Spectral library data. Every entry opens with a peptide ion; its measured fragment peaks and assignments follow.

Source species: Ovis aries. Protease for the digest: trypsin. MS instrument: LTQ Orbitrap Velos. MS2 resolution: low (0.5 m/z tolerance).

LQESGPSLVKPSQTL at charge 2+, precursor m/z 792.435
673.45:999 [y6]
545.35:588 [y5]
911.61:454 [b9]
1069.64:382 [y10]
893.50:307 [b9-H2O]
1342.96:291 [y13]
1213.86:240 [y12]
1126.80:214 [y11]
1039.70:189 [b10]
894.57:188
674.46:181 [y6 iso1]
655.49:175 [y6-H2O]
885.63:141 [y8]
371.27:125 [b3]
527.41:121 [y5-H2O]
926.73:115
1070.78:114 [y10 iso1]
652.46:109
703.50:109
876.59:107
414.31:102
812.52:102 [b8]
542.34:99
755.42:86
912.60:85 [b9 iso1]
523.15:81
242.10:80 [b2]
727.09:78
664.43:77
515.28:75 [b5]
761.65:71
1343.92:71 [y13 iso1]
1079.96:70
1351.83:70 [b13]
406.22:69
705.45:69
422.20:68
757.59:67
604.38:67
497.34:66 [b5-H2O]
313.02:65
754.37:64
637.55:64
1324.86:63 [y13-H2O]
711.66:63
1035.41:63
927.70:62
430.29:61
677.57:61
947.47:60
725.50:60
440.12:60
441.21:60
546.32:59 [y5 iso1]
676.76:59
847.80:59
661.44:58
763.51:57
764.51:57
596.56:56
544.53:56
699.51:55 [b7]
700.67:54
709.64:53
Confidence: almost certain, 99%

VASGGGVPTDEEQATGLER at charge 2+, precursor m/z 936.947
1345.71:999 [y12]
1346.72:585 [y12 iso1]
510.26:180 [b7-H2O]
1347.72:139
528.28:126 [b7]
474.26:71 [y4]
1327.67:63 [y12-H2O]
646.52:61 [y6]
500.21:59 [a7]
774.54:55 [y7]
439.24:54
411.22:51 [b6-H2O]
575.37:50 [y5]
1032.57:48 [y9]
429.20:46 [b6]
1328.72:44
330.08:40
483.20:40
384.26:39
340.05:37
412.24:36
511.29:28 [b7-H2O iso1]
529.34:26 [b7 iso1]
903.56:26 [y8]
358.20:23
482.47:23
852.20:23 [y17^2+]
492.37:21
323.23:21
1147.69:20 [y10]
673.44:19
1248.60:19
1382.83:18
426.32:18
1100.86:18
457.29:18
841.52:17
904.61:16 [y8 iso1]
1280.64:16
1033.57:16 [y9 iso1]
393.26:16
780.33:15
1502.94:15
1099.72:15
970.50:14
394.18:14
501.31:13
312.24:13
285.25:13
401.21:12
1381.72:12
475.35:12 [y4 iso1]
572.35:12
870.58:11
1699.72:11
576.43:11 [y5 iso1]
1438.72:11
440.31:11
1444.77:10
1558.92:10
304.29:10
Confidence: almost certain, 99%